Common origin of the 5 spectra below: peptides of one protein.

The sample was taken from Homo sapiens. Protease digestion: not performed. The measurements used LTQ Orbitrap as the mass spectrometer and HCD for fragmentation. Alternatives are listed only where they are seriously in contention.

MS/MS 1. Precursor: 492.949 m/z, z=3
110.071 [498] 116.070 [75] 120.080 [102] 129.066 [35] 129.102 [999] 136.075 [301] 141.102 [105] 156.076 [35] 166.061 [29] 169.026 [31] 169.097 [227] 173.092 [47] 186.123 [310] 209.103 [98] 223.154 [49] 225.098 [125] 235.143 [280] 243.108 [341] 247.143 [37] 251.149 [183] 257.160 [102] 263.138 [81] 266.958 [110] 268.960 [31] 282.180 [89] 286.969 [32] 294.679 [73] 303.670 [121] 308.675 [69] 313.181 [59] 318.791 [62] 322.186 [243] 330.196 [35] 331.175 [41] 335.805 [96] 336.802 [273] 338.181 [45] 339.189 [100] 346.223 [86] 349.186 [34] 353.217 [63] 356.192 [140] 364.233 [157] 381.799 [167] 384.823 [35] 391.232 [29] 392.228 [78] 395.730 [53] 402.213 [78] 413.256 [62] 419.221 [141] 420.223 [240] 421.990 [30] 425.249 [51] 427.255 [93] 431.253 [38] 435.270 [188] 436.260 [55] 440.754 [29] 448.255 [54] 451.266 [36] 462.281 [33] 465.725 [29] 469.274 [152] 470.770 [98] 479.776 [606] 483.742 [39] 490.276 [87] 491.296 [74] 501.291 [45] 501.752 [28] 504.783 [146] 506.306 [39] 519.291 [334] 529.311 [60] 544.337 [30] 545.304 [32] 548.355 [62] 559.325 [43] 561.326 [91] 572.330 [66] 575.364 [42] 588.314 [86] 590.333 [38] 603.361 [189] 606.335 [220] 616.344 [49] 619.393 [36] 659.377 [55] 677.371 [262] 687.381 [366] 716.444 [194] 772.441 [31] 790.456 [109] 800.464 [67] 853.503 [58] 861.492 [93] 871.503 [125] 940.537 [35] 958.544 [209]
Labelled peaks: 243.108 is y2; 356.192 is y3; 469.274 is y4; 235.143 is y4(2+); 606.335 is y5; 303.670 is y5(2+); 677.371 is y6; 339.189 is y6(2+); 790.456 is y7; 395.730 is y7(2+); 861.492 is y8; 431.253 is y8(2+); 958.544 is y9; 479.776 is y9(2+); 529.311 is y10(2+); 129.066 is b2; 257.160 is b3; 420.223 is b4; 519.291 is b5; 616.344 is b6; 308.675 is b6(2+); 687.381 is b7; 800.464 is b8; 871.503 is b9; 504.783 is b10(2+); 561.326 is b11(2+); 225.098 is y2-18; 338.181 is y3-18; 451.266 is y4-18; 772.441 is y7-18; 940.537 is y9-18; 470.770 is y9-18(2+); 120.080 is b3-18(2+); 402.213 is b4-18; 392.228 is a4; 491.296 is a5; 141.102 is int(PA-28); 169.097 is int(PA); 186.123 is int(GK); 209.103 is int(AH); 223.154 is int(HL-28); 251.149 is int(HL); 263.138 is int(YV); 282.180 is int(PAI); 322.186 is int(IAH); 349.186 is int(GKY); 353.217 is int(PAIA); 364.233 is int(HLI); 391.232 is int(KYV); 435.270 is int(IAHL); 448.255 is int(GKYV); 490.276 is int(PAIAH); 501.291 is int(HLIH); 603.361 is int(PAIAHL); 110.071 is imm. H; 136.075 is imm. Y
Possible peptides: {"AGKYVPAIAHLIHS": 0.99}

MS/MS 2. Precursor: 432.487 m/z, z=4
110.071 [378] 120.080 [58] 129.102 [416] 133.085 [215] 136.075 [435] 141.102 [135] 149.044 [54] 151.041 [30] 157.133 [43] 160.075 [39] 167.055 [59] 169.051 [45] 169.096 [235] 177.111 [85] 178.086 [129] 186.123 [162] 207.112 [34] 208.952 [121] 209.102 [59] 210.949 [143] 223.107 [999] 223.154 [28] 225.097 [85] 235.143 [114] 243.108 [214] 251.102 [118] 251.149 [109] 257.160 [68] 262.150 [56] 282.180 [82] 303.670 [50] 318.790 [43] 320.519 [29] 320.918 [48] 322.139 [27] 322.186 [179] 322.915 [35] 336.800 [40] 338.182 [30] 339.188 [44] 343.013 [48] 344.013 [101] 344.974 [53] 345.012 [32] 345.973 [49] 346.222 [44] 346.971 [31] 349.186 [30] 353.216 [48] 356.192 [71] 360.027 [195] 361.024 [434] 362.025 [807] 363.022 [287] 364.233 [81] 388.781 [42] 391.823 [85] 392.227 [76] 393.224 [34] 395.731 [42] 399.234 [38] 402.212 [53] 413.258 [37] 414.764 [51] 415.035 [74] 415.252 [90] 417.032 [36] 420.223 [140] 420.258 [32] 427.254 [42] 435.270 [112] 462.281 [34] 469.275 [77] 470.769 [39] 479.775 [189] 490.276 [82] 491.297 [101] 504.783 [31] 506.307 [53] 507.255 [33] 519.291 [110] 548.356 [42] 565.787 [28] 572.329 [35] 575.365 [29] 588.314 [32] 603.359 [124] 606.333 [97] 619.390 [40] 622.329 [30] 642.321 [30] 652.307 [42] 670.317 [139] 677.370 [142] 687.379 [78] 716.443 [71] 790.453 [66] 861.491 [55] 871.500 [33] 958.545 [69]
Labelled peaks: 243.108 is y2; 356.192 is y3; 469.275 is y4; 235.143 is y4(2+); 606.333 is y5; 303.670 is y5(2+); 677.370 is y6; 339.188 is y6(2+); 790.453 is y7; 395.731 is y7(2+); 861.491 is y8; 958.545 is y9; 479.775 is y9(2+); 251.102 is b2; 322.139 is b3; 507.255 is b5; 670.317 is b6; 420.223 is b12(3+); 225.097 is y2-18; 338.182 is y3-18; 470.769 is y9-18(2+); 652.307 is b6-18; 223.107 is a2; 642.321 is a6; 257.160 is int(AGK); 282.180 is int(PAI); 322.186 is int(IAH); 349.186 is int(GKY); 353.216 is int(PAIA); 364.233 is int(HLI); 393.224 is int(AIAH); 435.270 is int(IAHL); 490.276 is int(PAIAH); 603.359 is int(PAIAHL); 110.071 is imm. H; 136.075 is imm. Y
Possible peptides: {"SYAGKYVPAIAHLIHS": 0.99}

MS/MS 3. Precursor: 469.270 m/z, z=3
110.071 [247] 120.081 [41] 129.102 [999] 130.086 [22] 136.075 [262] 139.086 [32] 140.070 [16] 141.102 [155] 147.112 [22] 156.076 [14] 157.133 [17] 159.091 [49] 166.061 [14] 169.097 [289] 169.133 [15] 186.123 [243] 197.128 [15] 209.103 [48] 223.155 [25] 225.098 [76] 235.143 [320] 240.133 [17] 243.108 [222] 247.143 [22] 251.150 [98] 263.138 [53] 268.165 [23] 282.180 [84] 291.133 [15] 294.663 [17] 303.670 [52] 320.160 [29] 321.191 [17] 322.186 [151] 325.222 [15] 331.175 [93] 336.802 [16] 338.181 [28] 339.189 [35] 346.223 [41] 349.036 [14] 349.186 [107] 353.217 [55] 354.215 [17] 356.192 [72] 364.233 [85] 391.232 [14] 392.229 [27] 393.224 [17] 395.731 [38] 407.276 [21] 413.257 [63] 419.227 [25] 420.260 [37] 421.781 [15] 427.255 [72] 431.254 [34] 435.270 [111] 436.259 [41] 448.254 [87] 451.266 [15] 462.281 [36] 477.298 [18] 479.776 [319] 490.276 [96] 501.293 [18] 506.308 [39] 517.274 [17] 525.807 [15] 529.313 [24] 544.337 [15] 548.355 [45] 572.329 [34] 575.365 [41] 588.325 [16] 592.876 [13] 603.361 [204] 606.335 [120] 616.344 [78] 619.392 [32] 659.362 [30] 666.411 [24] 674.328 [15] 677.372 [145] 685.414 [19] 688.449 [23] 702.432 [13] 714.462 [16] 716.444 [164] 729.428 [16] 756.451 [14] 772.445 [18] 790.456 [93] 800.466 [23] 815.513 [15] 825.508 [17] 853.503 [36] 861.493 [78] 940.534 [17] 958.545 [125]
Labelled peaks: 243.108 is y2; 356.192 is y3; 235.143 is y4(2+); 606.335 is y5; 303.670 is y5(2+); 677.372 is y6; 339.189 is y6(2+); 790.456 is y7; 395.731 is y7(2+); 861.493 is y8; 431.254 is y8(2+); 958.545 is y9; 479.776 is y9(2+); 529.313 is y10(2+); 186.123 is b2; 349.186 is b3; 448.254 is b4; 616.344 is b6; 729.428 is b7; 800.466 is b8; 525.807 is b10(2+); 225.098 is y2-18; 338.181 is y3-18; 451.266 is y4-18; 588.325 is y5-18; 294.663 is y5-18(2+); 659.362 is y6-18; 772.445 is y7-18; 940.534 is y9-18; 169.097 is b2-17; 331.175 is b3-18; 321.191 is a3; 420.260 is a4; 169.133 is int(VP-28); 197.128 is int(VP); 209.103 is int(AH); 223.155 is int(HL-28); 251.150 is int(HL); 263.138 is int(YV); 268.165 is int(VPA); 282.180 is int(PAI); 322.186 is int(IAH); 353.217 is int(PAIA); 364.233 is int(HLI); 391.232 is int(KYV); 393.224 is int(AIAH); 435.270 is int(IAHL); 490.276 is int(PAIAH); 501.293 is int(HLIH); 603.361 is int(PAIAHL); 110.071 is imm. H; 136.075 is imm. Y
Possible peptides: {"GKYVPAIAHLIHS": 0.99}

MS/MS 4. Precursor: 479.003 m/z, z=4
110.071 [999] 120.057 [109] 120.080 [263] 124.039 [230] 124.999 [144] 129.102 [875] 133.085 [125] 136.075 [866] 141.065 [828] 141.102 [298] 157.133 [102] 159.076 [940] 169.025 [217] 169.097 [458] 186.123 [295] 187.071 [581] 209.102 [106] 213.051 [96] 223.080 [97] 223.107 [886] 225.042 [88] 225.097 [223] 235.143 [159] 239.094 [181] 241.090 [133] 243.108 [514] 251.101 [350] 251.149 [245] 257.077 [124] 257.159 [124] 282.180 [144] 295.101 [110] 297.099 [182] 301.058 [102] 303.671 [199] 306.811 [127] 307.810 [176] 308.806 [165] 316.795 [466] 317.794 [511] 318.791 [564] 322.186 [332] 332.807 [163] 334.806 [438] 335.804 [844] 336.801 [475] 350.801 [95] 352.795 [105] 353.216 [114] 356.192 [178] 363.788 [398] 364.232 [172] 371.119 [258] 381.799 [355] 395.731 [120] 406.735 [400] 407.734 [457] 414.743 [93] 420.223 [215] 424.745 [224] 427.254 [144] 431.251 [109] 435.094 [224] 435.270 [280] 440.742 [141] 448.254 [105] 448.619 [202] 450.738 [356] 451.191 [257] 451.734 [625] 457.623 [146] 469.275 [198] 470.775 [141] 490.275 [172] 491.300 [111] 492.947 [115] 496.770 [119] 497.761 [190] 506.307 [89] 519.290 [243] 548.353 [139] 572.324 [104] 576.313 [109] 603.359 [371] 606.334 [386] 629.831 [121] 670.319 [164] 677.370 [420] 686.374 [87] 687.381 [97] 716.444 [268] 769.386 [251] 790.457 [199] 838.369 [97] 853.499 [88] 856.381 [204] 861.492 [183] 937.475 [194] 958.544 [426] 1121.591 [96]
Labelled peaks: 243.108 is y2; 356.192 is y3; 469.275 is y4; 235.143 is y4(2+); 606.334 is y5; 303.671 is y5(2+); 677.370 is y6; 790.457 is y7; 395.731 is y7(2+); 861.492 is y8; 431.251 is y8(2+); 958.544 is y9; 492.947 is y14(3+); 576.313 is y16(3+); 187.071 is b2; 856.381 is b8; 225.097 is y2-18; 470.775 is y9-18(2+); 838.369 is b8-18; 159.076 is a2; 257.159 is int(AGK); 282.180 is int(PAI); 322.186 is int(IAH); 353.216 is int(PAIA); 364.232 is int(HLI); 420.223 is int(YAGK); 435.270 is int(IAHL); 448.254 is int(GKYV); 490.275 is int(PAIAH); 603.359 is int(PAIAHL); 110.071 is imm. H; 136.075 is imm. Y
Possible peptides: {"GESYAGKYVPAIAHLIHS": 0.99}

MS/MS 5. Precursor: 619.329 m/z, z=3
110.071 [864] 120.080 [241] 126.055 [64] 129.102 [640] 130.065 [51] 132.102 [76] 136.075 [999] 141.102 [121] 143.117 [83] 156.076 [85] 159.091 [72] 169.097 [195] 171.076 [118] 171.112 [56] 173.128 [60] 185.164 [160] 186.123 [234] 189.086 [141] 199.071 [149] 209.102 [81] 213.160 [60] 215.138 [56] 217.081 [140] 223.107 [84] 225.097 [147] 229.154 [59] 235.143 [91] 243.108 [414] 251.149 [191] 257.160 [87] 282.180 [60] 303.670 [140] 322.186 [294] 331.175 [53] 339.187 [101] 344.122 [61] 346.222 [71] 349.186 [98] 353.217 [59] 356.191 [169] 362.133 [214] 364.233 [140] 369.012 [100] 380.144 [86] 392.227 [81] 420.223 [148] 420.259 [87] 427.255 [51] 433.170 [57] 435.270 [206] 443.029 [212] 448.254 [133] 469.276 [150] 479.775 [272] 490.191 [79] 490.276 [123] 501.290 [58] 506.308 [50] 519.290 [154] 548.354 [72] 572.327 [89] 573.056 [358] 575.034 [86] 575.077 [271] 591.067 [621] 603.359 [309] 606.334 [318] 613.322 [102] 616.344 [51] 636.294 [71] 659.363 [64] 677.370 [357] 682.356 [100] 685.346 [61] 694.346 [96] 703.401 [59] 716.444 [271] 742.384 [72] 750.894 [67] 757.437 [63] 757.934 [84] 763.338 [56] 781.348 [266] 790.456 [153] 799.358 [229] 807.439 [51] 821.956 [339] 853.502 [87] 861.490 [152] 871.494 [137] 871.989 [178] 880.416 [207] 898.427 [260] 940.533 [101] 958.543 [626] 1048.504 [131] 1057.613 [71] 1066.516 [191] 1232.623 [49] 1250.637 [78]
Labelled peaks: 243.108 is y2; 356.191 is y3; 469.276 is y4; 235.143 is y4(2+); 606.334 is y5; 303.670 is y5(2+); 677.370 is y6; 339.187 is y6(2+); 790.456 is y7; 861.490 is y8; 958.543 is y9; 479.775 is y9(2+); 1057.613 is y10; 703.401 is y13(2+); 217.081 is b2; 380.144 is b3; 636.294 is b6; 799.358 is b7; 898.427 is b8; 1066.516 is b10; 1250.637 is b12; 694.346 is b13(2+); 750.894 is b14(2+); 807.439 is b15(2+); 225.097 is y2-18; 659.363 is y6-18; 940.533 is y9-18; 199.071 is b2-18; 362.133 is b3-18; 433.170 is b4-18; 490.191 is b5-18; 781.348 is b7-18; 880.416 is b8-18; 1048.504 is b10-18; 1232.623 is b12-18; 685.346 is b13-18(2+); 742.384 is b14-17(2+); 189.086 is a2; 613.322 is parent-18(3+); 141.102 is int(PA-28); 169.097 is int(PA); 186.123 is int(GK); 209.102 is int(AH); 251.149 is int(HL); 257.160 is int(AGK); 282.180 is int(PAI); 322.186 is int(IAH); 349.186 is int(GKY); 353.217 is int(PAIA); 364.233 is int(HLI); 420.223 is int(YAGK); 435.270 is int(IAHL); 448.254 is int(GKYV); 490.276 is int(PAIAH); 501.290 is int(HLIH); 603.359 is int(PAIAHL); 110.071 is imm. H; 136.075 is imm. Y
Possible peptides: {"ESYAGKYVPAIAHLIHS": 0.99}

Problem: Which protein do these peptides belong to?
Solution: Probable serine carboxypeptidase CPVL (CPVL, Q9H3G5).

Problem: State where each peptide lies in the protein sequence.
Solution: GESYAGKYVPAIAHLIHS (202-219), ESYAGKYVPAIAHLIHS (203-219), SYAGKYVPAIAHLIHS (204-219), AGKYVPAIAHLIHS (206-219), GKYVPAIAHLIHS (207-219).

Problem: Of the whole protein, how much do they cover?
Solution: 18 of 476 residues; coverage 4%.